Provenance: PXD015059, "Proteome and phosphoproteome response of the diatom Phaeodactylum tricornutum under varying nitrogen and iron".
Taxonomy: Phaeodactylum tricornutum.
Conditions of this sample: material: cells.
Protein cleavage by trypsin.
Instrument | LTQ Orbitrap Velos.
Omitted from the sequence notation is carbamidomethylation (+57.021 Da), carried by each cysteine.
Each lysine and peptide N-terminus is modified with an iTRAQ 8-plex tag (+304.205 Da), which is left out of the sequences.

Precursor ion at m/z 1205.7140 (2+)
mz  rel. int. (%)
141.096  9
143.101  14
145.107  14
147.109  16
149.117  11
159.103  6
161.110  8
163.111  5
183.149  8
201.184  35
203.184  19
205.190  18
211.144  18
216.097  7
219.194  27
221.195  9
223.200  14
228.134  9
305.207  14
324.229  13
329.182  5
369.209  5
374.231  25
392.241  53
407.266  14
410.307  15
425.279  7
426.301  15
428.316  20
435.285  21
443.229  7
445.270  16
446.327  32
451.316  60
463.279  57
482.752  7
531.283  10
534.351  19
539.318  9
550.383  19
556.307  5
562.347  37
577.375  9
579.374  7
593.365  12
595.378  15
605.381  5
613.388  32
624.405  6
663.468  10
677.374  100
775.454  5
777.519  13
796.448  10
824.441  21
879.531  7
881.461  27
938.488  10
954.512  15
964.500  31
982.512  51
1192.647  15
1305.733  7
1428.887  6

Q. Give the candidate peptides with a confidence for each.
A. SAVDFGTPLLTNLNLVK (confident, 99%)

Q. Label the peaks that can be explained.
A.
m/z 677.374: b4
m/z 451.316: y1
m/z 463.279: b2
m/z 392.241: b1
m/z 982.512: b7
m/z 562.347: b3
m/z 964.500: b7-H2O
m/z 881.461: b6
m/z 435.285: a2
m/z 824.441: b5
m/z 534.351: a3
m/z 550.383: y2
m/z 211.144: internal-PL
m/z 445.270: b2-H2O
m/z 1192.647: b9
m/z 954.512: a7
m/z 324.229: internal-PLL
m/z 663.468: y3
m/z 796.448: a5
m/z 539.318: internal-PLLTN
m/z 228.134: internal-NL
m/z 183.149: internal-PL-CO
m/z 216.097: internal-TN
m/z 1305.733: b10
m/z 329.182: internal-LTN
m/z 369.209: internal-GTPL

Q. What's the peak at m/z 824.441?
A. m/z 824.441 represents b5, namely the first 5 residues (SAVDF), charge 1+.

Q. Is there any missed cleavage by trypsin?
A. Missed sites: 0.